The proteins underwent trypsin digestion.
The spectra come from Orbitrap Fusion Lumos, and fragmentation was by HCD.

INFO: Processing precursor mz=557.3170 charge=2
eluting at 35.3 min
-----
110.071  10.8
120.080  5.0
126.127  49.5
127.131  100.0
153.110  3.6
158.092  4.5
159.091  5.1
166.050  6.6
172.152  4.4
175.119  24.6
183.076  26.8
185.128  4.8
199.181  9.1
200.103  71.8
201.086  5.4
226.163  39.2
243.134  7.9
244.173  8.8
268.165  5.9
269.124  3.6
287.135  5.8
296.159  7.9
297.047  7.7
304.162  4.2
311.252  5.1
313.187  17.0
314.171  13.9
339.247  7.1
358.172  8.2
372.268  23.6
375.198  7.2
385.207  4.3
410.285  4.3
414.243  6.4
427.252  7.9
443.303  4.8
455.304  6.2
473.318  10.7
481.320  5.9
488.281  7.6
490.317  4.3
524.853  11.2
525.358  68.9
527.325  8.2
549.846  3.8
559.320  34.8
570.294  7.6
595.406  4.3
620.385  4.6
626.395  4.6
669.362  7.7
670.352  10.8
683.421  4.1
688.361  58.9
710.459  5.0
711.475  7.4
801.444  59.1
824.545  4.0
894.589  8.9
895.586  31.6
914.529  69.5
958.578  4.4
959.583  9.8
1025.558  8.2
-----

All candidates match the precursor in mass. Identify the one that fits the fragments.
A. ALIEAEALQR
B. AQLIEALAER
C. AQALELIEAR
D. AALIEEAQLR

Answer: B, AQLIEALAER. A count of matched b and y ions gives 3 for A, 10 for B, 5 for C and 1 for D.

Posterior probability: 99%
Fragment annotation:
158.09 → y1-NH3
175.12 → y1
183.08 → b2-NH3
185.13 → internal AL
200.10 → b2
201.09 → internal EA
243.13 → internal IE
287.14 → y2-NH3
296.16 → b3-NH3
304.16 → y2
313.19 → b3
314.17 → internal IEA
358.17 → y3-NH3
375.20 → y3
385.21 → internal EALA
427.25 → internal LIEA
488.28 → y4
559.32 → y5
670.35 → y6-H2O
688.36 → y6
801.44 → y7
914.53 → y8
1025.56 → y9-NH3